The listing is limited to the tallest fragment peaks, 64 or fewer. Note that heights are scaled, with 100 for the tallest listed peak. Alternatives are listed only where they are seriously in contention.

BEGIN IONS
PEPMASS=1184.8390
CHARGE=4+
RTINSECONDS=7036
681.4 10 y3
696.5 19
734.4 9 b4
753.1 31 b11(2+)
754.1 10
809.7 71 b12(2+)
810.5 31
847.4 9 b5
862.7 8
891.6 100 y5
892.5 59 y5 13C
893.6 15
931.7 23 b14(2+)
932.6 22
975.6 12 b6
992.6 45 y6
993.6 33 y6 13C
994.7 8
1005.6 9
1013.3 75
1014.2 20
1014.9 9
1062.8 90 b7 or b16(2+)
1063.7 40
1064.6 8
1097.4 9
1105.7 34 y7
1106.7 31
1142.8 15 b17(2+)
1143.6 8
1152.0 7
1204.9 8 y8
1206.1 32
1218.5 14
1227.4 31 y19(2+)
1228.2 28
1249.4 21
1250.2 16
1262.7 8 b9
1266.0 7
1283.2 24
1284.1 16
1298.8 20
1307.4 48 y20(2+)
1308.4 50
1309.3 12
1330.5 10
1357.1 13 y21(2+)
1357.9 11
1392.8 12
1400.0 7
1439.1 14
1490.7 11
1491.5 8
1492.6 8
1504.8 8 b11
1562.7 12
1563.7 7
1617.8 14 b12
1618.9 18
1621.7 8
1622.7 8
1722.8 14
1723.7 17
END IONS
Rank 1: [TMTpro]-C[Carbamidomethyl]VGILQSEAELIDEYVC[Carbamidomethyl]PQC[Carbamidomethyl]QSTEDAMTVLTPLTEK[TMTpro] (90%)
PTMs: a TMTpro tag on the N-terminus, carbamidomethylation on C1, carbamidomethylation on C17, carbamidomethylation on C20 and a TMTpro tag on K36
Molecular formula: C190[13C]14H333N45[15N]4O70S4
Theoretical neutral mass: 4735.3238 Da
Matched intensity: 48%
Cleavages seen: 15 of 35
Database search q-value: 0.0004
From protein: Nucleosome-remodeling factor subunit BPTF (BPTF, Q12830)
Residues: 2896-2931
Organism: Homo sapiens

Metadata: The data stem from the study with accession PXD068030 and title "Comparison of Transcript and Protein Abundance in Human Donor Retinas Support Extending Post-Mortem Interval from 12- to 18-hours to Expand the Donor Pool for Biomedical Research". The sample comes from Homo sapiens. Conditions of this sample: material: retina (macular punch inferior to fovea); mixed in multiplex: post-mortem interval 12 h and 18 h, 7 donors; fraction: high pH fraction 26% acetonitrile. Digestion protease: trypsin. Fragment spectra were generated by CID and measured on Orbitrap Eclipse. Fragment tolerance: 0.5 m/z.